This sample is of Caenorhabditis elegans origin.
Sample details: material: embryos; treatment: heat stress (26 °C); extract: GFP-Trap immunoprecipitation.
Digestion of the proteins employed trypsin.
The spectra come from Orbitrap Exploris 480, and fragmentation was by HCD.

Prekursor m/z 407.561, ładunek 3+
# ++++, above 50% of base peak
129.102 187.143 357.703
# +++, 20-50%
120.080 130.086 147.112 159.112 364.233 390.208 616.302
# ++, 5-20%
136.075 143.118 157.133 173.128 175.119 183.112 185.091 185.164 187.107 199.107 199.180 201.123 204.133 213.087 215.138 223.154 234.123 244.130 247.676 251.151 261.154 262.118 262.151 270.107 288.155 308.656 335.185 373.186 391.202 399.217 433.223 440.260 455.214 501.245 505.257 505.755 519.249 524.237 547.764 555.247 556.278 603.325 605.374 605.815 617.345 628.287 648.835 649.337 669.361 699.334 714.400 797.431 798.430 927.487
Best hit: LLHLQPEQSR 0.98
Modified residues: none
Share of listed intensity explained: 19%
Backbone bonds with an ion: 6 of 9
Source protein: Protein SDA1 homolog (pro-3, Q9NEU2)
Precursor neutral mass: 1219.661 Da
Order taken from the database: L1-H3, L4-Q5
Peak identities: 175.119 is y1, 262.151 is y2, 390.208 is y3, 519.249 is y4, 616.302 is y5, 308.656 is y5++, 364.233 is b3, 605.374 is b5, 373.186 is y3-NH3, 501.245 is y4-H2O, 199.180 is a2